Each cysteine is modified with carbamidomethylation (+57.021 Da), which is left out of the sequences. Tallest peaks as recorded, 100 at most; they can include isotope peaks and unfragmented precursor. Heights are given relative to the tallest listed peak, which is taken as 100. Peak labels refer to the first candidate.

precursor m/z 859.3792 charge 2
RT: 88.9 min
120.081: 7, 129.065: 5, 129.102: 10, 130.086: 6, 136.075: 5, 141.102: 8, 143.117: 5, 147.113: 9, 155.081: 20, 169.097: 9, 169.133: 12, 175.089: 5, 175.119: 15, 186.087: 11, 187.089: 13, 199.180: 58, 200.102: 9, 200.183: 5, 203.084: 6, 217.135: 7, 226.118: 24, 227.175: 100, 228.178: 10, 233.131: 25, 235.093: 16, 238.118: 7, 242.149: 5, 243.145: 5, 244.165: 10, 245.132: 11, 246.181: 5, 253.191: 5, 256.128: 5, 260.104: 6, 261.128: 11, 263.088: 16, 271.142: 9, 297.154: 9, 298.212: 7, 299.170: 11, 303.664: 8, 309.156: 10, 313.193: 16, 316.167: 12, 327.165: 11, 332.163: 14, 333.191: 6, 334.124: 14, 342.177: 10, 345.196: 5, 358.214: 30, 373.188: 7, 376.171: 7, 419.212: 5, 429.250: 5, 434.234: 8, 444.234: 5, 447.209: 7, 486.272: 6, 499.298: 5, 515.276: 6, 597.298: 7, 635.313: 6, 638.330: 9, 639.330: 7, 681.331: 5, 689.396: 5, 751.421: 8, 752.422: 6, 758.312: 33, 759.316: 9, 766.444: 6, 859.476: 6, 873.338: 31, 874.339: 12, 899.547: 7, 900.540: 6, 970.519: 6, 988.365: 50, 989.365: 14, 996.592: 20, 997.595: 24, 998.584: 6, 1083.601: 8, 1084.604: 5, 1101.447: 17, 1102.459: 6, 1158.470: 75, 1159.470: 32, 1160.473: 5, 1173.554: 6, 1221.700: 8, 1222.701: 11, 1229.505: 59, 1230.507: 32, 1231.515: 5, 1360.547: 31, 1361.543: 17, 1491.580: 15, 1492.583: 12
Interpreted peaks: -
Top hit: unknown

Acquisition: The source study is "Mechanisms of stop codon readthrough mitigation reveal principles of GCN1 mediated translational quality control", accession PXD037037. Species in the dataset: Caenorhabditis elegans and Homo sapiens. Proteins were subjected to digestion with trypsin. These are HCD spectra acquired on Q Exactive HF.